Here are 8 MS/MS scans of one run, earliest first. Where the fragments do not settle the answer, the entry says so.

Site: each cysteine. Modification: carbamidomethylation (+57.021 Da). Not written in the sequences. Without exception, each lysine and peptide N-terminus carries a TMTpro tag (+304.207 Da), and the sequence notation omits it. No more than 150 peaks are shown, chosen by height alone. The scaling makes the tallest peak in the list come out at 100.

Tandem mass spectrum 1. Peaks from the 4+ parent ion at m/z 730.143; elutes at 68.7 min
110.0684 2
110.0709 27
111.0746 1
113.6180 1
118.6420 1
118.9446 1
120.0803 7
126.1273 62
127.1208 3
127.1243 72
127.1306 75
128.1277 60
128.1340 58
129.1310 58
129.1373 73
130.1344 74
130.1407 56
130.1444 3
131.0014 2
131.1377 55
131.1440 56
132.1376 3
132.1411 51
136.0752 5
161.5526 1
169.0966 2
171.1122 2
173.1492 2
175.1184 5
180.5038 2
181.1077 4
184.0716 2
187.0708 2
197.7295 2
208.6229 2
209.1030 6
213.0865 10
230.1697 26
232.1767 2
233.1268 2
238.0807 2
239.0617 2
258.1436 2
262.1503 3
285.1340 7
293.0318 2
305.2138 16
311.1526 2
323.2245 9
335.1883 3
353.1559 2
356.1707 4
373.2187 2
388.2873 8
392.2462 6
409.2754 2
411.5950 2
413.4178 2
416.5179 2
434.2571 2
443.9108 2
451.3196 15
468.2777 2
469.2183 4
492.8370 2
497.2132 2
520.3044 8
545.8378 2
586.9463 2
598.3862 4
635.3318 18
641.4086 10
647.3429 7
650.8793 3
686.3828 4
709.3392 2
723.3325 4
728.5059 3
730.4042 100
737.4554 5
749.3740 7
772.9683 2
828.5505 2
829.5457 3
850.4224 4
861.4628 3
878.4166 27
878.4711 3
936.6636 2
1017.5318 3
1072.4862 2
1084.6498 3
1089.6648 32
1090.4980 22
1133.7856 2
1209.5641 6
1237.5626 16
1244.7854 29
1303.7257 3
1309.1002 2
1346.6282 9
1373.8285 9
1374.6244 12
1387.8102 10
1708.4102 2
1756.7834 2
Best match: SQN[+0.9840]GGEPDFHAVEPYTKK - confident, 99%
Molecular formula: C112[13C]21H204N26[15N]6O40
Monoisotopic mass: 2916.5439 Da
Explained intensity: 76%
Bonds covered: 13 of 17
Protein: Signal transducer and activator of transcription 1 (Stat1, P42225)
Explained peaks: y1 451.3196, y3^2 492.8370, y5 1244.7854, y6 1373.8285, b1 392.2462, b2 520.3044, b3 635.3318, b5 749.3740, b6 878.4166, b8 1090.4980, b9 1237.5626, b10 1374.6244, b11^2 723.3325, b8-H2O 1072.4862, a6 850.4224, a9 1209.5641, a10 1346.6282, internal AV 171.1122, internal HA-CO 181.1077, internal GE 187.0708, internal HA 209.1030, internal PD 213.0865, internal FH 285.1340, internal FHA 356.1707, internal PDFH 497.2132, immonium H 110.0709, immonium F 120.0803, immonium Y 136.0752, tag ion 305.2138, tag reporter 126.1273, tag reporter 127.1208, tag reporter 127.1243, tag reporter 127.1306, tag reporter 128.1277, tag reporter 128.1340, tag reporter 129.1310, tag reporter 129.1373, tag reporter 130.1344, tag reporter 130.1407, tag reporter 130.1444, tag reporter 131.1377, tag reporter 131.1440, tag reporter 132.1376, tag reporter 132.1411, immonium H+i 111.0746

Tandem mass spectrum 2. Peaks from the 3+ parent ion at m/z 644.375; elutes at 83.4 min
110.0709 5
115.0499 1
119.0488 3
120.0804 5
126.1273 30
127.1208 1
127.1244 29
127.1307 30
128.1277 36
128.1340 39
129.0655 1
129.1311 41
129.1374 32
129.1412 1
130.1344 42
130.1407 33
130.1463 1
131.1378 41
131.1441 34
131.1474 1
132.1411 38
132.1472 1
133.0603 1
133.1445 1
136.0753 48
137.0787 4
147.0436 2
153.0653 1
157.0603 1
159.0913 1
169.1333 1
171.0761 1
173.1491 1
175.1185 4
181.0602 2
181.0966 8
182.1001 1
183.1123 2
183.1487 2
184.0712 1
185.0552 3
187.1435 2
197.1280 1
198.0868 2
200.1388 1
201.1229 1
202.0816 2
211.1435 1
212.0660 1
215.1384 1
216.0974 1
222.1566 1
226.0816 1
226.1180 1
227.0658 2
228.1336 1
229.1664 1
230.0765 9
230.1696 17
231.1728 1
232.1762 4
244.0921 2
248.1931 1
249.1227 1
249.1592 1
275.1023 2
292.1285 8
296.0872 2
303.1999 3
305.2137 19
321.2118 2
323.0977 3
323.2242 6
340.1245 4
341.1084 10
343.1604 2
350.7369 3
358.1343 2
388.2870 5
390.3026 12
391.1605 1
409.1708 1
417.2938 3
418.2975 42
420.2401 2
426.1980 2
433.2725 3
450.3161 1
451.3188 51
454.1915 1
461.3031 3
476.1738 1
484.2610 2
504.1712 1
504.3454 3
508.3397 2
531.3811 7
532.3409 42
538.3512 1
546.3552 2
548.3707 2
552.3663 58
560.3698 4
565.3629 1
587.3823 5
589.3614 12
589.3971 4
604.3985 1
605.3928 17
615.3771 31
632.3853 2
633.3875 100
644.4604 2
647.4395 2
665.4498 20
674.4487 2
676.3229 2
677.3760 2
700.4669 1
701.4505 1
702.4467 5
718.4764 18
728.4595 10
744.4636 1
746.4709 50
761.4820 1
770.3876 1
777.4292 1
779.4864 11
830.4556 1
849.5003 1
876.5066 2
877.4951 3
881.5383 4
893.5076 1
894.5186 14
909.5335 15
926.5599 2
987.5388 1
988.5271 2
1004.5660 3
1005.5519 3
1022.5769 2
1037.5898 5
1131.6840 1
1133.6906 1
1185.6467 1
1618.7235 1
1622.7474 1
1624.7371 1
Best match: LNTIYQN[+0.9840]NLTK - probable, 90% or LNTIYQNN[+0.9840]LTK - unlikely, 10%
Molecular formula: C74[13C]14H145N17[15N]4O26
Monoisotopic mass: 1930.1021 Da
Explained intensity: 83%
Bonds covered: 10 of 10
Protein: Glutathione reductase, mitochondrial (Gsr, P47791)
Explained peaks (first sequence): y1 451.3188, y2 552.3663, y3 665.4498, y4 779.4864, y5 894.5186, y6 1022.5769, y7 1185.6467, b1 418.2975, b2 532.3409, b3 633.3875, b4 746.4709, b5 909.5335, b6 1037.5898, y3-H2O 647.4395, y4-H2O 761.4820, y5-H2O 876.5066, y5-NH3 877.4951, y6-H2O 1004.5660, y6-NH3 1005.5519, b3-H2O 615.3771, b4-H2O 728.4595, a1 390.3026, a2 504.3454, a3 605.3928, a4 718.4764, a5 881.5383, internal TI-CO 187.1435, internal TI-H2O 197.1280, internal NT-H2O 198.0868, internal NL-CO 200.1388, internal N[+0.9840]N-CO 202.0816, internal TI 215.1384, internal NT 216.0974, internal NL 228.1336, internal N[+0.9840]N 230.0765, internal QN[+0.9840] 244.0921, internal YQ 292.1285, internal N[+0.9840]NL 343.1604, internal QN[+0.9840]N 358.1343, immonium Y 136.0753, tag ion 305.2137, tag reporter 126.1273, tag reporter 127.1208, tag reporter 127.1244, tag reporter 127.1307, tag reporter 128.1277, tag reporter 128.1340, tag reporter 129.1311, tag reporter 129.1374, tag reporter 129.1412, tag reporter 130.1344, tag reporter 130.1407, tag reporter 130.1463, tag reporter 131.1378, tag reporter 131.1441, tag reporter 131.1474, tag reporter 132.1411, tag reporter 132.1472, tag reporter 133.1445, immonium Y+i 137.0787

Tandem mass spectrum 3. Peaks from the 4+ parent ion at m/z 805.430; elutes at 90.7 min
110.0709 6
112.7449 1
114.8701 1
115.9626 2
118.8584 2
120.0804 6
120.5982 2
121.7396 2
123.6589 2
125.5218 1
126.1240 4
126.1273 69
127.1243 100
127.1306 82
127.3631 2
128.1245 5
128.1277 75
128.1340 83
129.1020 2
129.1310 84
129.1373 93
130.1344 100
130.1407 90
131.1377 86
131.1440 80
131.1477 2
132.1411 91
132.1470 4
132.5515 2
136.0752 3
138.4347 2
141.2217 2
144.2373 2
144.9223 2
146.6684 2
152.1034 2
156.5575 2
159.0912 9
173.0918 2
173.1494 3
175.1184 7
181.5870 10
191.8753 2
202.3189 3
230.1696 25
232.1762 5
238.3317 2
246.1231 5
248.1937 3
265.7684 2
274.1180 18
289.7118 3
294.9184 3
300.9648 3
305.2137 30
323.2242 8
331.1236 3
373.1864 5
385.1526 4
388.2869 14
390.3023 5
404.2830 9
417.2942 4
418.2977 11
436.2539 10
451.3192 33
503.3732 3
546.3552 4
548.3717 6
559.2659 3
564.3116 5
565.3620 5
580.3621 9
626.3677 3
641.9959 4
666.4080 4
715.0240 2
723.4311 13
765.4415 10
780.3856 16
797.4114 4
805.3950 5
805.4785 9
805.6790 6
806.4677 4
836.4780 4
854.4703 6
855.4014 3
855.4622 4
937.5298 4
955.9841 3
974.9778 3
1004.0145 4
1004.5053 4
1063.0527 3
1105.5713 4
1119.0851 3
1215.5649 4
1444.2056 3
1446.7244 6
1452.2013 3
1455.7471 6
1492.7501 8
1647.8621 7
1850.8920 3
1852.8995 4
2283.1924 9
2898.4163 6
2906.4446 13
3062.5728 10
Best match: MQTDKPFDQTTISLQMGTNK and a sodium ion in place of a proton (+21.982 Da), position not fixed by the fragments - probable, 90%
Protein: Calponin-3 (Cnn3, Q9DAW9)
Explained peaks: y1 451.3192, y2 565.3620, y3 666.4080, y4 723.4311, y5 854.4703, y15^2 1004.0145, b1 436.2539, b2 564.3116, b4 780.3856, b8^2 797.4114, b14^2 1119.0851, internal LQM 373.1864, immonium F 120.0804, tag ion 305.2137, tag reporter 126.1240, tag reporter 126.1273, tag reporter 127.1243, tag reporter 127.1306, tag reporter 128.1245, tag reporter 128.1277, tag reporter 128.1340, tag reporter 129.1310, tag reporter 129.1373, tag reporter 130.1344, tag reporter 130.1407, tag reporter 131.1377, tag reporter 131.1440, tag reporter 131.1477, tag reporter 132.1411, tag reporter 132.1470

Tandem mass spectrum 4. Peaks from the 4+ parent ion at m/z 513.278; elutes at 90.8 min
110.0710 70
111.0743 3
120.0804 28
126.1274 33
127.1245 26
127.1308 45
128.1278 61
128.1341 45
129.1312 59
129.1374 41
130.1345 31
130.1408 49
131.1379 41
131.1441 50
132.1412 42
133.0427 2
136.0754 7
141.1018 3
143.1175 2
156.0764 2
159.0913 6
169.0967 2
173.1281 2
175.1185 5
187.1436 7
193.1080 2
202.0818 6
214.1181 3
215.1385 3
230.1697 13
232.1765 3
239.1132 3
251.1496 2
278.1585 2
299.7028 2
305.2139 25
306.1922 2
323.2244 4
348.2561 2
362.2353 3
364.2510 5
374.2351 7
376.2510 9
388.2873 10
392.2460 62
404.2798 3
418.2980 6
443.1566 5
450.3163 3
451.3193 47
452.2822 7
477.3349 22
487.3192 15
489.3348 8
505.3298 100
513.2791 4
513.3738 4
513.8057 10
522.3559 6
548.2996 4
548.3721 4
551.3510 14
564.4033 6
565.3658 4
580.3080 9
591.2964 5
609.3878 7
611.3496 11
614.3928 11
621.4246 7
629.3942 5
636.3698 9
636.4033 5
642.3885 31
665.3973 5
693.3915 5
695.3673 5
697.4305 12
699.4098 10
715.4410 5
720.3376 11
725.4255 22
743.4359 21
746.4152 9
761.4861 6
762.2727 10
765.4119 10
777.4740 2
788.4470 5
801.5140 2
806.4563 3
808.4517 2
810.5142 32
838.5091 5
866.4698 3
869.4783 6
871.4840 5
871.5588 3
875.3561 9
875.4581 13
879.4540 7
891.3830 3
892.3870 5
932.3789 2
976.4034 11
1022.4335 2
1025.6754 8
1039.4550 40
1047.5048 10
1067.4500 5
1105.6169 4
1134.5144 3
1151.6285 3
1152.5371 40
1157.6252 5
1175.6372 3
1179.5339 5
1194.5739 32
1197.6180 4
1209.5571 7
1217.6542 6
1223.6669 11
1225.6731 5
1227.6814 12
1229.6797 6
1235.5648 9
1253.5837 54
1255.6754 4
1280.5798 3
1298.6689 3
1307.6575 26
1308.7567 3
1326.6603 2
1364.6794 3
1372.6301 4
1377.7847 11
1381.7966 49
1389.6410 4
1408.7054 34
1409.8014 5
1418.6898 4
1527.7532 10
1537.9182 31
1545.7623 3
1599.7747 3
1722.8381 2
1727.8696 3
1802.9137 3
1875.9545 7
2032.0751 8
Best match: SLHTLFGDELCK with a sodium ion in place of a proton (+21.982 Da); the site is not settled - probable, 90%
Protein: Albumin (ALB, P02769)
Explained peaks: y1 451.3193, y2 611.3496, y4 875.4581, y6 1047.5048, y7 1194.5739, y8 1307.6575, y9 1408.7054, y10 1545.7623, b1 392.2460, b2 505.3298, b3 642.3885, b4 743.4359, b8 1175.6372, b9 1326.6603, b11 1599.7747, y10-H2O 1527.7532, b2-H2O 487.3192, b4-H2O 725.4255, b5-H2O 838.5091, b8-H2O 1157.6252, a1 364.2510, a2 477.3349, a3 614.3928, a4 715.4410, a9 1298.6689, parent^4 513.2791, internal TL-CO 187.1436, internal TL 215.1385, internal HT 239.1132, internal LH 251.1496, immonium H 110.0710, immonium F 120.0804, immonium C(cam) 133.0427, tag ion 305.2139, tag reporter 126.1274, tag reporter 127.1245, tag reporter 127.1308, tag reporter 128.1278, tag reporter 128.1341, tag reporter 129.1312, tag reporter 129.1374, tag reporter 130.1345, tag reporter 130.1408, tag reporter 131.1379, tag reporter 131.1441, tag reporter 132.1412, immonium H+i 111.0743

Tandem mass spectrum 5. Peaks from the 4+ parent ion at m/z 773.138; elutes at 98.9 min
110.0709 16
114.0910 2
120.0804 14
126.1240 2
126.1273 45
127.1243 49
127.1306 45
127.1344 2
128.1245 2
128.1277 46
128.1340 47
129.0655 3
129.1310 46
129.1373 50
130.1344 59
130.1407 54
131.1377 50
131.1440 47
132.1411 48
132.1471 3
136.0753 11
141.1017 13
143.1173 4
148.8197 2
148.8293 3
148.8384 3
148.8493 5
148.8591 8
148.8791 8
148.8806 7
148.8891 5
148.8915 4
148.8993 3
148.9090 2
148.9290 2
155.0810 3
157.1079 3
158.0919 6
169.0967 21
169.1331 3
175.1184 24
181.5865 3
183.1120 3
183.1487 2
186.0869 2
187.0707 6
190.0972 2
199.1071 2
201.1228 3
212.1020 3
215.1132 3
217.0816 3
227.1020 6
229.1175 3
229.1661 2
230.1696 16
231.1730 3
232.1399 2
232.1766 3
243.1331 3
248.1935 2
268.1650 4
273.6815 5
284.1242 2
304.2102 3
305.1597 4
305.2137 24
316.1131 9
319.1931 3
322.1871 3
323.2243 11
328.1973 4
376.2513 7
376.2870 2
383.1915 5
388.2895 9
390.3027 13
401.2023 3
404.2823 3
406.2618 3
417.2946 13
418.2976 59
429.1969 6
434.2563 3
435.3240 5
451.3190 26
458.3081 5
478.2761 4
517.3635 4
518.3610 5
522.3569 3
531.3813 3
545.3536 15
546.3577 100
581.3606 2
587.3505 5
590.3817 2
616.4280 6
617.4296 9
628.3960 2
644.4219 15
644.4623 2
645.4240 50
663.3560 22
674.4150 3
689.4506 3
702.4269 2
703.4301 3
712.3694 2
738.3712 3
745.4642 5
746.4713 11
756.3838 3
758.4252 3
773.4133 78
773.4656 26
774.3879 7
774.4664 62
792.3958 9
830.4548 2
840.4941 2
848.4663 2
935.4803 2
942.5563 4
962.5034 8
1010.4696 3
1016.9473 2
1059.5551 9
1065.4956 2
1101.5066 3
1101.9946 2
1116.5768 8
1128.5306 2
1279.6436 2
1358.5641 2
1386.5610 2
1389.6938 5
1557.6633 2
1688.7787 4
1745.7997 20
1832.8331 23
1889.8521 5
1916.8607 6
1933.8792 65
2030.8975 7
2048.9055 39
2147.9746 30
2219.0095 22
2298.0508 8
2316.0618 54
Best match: unassigned

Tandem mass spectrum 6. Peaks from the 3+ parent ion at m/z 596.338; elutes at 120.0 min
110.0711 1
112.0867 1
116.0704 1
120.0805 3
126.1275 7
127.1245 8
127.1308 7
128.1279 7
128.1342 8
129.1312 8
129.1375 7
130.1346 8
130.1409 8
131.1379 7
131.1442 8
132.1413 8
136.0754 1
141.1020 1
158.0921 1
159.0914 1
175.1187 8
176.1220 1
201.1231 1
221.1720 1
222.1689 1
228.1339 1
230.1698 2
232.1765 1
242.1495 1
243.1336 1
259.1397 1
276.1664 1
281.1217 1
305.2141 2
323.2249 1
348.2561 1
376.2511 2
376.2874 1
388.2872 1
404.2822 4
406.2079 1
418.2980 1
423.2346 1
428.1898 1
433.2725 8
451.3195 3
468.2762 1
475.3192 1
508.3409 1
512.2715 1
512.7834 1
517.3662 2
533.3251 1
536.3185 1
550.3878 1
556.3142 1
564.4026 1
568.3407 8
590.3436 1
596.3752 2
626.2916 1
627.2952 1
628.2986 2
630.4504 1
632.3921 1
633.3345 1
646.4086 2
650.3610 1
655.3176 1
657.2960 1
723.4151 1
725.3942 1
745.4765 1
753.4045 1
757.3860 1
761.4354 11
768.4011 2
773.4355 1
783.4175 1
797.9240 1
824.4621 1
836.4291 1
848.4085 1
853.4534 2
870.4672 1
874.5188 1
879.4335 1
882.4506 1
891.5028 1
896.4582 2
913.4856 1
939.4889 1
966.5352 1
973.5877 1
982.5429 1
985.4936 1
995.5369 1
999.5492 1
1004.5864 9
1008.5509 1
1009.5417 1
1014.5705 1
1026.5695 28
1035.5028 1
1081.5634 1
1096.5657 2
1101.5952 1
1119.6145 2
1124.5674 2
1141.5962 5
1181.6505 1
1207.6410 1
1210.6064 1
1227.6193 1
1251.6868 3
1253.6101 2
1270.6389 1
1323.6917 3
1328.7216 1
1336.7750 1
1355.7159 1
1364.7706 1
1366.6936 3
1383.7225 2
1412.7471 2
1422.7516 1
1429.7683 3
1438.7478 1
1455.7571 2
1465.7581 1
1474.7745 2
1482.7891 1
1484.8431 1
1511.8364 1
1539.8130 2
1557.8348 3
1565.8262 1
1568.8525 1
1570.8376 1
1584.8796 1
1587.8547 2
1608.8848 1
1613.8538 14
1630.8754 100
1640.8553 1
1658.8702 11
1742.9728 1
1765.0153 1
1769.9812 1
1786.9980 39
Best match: VLEDIQLNLFTR plus a sodium ion in place of a proton (+21.982 Da), site not determined - probable, 90%
Protein: Bifunctional glutamate/proline--tRNA ligase (Eprs1, Q8CGC7)
Explained peaks: y1 175.1187, y2 276.1664, y3 423.2346, y4 536.3185, y5 650.3610, y7 891.5028, y8 1004.5864, y9 1141.5962, y10 1270.6389, y11 1383.7225, b1 404.2822, b2 517.3662, b3 646.4086, b4 783.4175, b8 1251.6868, b9 1364.7706, b10 1511.8364, y1-NH3 158.0921, y2-NH3 259.1397, y3-NH3 406.2079, y5-NH3 633.3345, y9-NH3 1124.5674, y10-NH3 1253.6101, y11-NH3 1366.6936, a1 376.2874, a9 1336.7750, parent 1786.9980, immonium R-NH3 112.0867, immonium F 120.0805, tag ion 305.2141, tag reporter 126.1275, tag reporter 127.1245, tag reporter 127.1308, tag reporter 128.1279, tag reporter 128.1342, tag reporter 129.1312, tag reporter 129.1375, tag reporter 130.1346, tag reporter 130.1409, tag reporter 131.1379, tag reporter 131.1442, tag reporter 132.1413, y1+i 176.1220

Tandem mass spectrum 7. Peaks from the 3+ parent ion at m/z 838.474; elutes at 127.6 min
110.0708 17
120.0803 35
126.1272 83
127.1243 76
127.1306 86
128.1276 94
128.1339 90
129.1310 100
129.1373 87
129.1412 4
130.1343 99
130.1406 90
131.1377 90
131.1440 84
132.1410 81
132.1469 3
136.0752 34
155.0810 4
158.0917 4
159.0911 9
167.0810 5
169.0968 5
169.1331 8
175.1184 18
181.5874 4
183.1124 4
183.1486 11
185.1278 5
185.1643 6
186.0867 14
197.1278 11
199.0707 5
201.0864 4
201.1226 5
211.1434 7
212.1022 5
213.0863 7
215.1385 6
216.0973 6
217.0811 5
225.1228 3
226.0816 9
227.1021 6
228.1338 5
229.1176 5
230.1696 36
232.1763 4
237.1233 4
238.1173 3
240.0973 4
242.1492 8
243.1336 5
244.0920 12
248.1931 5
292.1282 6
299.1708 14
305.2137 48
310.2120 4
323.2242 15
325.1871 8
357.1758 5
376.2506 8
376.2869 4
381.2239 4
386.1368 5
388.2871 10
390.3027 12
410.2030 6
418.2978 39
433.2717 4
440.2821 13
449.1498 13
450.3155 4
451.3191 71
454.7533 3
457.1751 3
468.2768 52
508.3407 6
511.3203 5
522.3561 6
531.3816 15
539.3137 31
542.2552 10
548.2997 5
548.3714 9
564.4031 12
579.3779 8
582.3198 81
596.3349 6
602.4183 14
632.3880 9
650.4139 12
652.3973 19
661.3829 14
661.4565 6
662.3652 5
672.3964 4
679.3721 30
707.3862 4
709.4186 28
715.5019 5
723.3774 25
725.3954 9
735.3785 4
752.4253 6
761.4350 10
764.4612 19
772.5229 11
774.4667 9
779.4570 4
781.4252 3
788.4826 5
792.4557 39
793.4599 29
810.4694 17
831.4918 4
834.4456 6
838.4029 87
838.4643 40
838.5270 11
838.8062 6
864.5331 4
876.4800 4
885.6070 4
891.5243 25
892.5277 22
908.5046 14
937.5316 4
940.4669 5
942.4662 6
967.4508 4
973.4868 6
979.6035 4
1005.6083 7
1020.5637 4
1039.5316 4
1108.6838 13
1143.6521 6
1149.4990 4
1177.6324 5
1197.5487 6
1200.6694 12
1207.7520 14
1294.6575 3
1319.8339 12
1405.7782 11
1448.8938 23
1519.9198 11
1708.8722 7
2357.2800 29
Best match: ILAIGLINEALDEGDAQK and a sodium ion in place of a proton (+21.982 Da), position not fixed by the fragments - possible, 40%
Explained peaks: y1 451.3191, y2 579.3779, y3 650.4139, y6 973.4868, b1 418.2978, b2 531.3816, b3 602.4183, b4 715.5019, b5 772.5229, b6 885.6070, a1 390.3027, tag ion 305.2137, tag reporter 126.1272, tag reporter 127.1243, tag reporter 127.1306, tag reporter 128.1276, tag reporter 128.1339, tag reporter 129.1310, tag reporter 129.1373, tag reporter 129.1412, tag reporter 130.1343, tag reporter 130.1406, tag reporter 131.1377, tag reporter 131.1440, tag reporter 132.1410, tag reporter 132.1469

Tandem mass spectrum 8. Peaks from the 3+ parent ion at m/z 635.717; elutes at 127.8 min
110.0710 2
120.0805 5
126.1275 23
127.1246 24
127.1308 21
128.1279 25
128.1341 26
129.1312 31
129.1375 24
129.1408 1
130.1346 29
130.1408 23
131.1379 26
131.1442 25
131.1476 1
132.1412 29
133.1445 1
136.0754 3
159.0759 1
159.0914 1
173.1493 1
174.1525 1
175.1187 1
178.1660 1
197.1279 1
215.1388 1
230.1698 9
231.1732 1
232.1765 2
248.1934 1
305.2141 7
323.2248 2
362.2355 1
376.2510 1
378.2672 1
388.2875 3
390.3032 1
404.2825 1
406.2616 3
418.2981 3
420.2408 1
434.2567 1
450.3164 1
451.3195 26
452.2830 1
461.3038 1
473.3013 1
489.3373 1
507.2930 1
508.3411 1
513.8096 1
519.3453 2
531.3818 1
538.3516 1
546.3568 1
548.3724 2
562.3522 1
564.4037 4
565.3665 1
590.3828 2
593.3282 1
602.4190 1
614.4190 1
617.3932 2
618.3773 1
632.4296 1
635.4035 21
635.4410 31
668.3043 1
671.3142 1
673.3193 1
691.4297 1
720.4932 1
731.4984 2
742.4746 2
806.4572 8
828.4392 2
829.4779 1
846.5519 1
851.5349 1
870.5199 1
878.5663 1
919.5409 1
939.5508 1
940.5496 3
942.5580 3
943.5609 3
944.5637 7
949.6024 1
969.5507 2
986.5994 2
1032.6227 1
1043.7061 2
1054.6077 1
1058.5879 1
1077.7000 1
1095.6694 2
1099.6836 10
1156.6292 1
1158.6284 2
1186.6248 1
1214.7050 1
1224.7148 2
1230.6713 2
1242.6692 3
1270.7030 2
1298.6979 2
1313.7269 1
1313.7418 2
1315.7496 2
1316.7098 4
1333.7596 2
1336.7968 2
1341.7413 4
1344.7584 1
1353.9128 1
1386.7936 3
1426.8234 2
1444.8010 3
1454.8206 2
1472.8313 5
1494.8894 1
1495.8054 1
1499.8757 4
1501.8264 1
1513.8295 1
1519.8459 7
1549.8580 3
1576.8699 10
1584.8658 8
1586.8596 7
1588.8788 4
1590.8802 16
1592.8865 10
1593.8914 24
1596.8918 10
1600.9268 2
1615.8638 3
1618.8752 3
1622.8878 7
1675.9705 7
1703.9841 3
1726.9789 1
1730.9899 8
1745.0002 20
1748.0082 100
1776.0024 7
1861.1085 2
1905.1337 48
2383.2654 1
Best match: not identified

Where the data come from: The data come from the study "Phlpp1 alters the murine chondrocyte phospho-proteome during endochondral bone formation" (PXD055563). The sample originates from Mus musculus. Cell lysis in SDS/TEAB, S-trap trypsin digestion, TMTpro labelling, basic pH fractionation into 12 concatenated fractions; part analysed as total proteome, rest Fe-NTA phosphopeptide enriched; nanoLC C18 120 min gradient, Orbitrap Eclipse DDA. Recorded for this sample: material: chondrocytes; extract: total protein (unenriched); fraction: 12. Proteolytic enzyme: trypsin.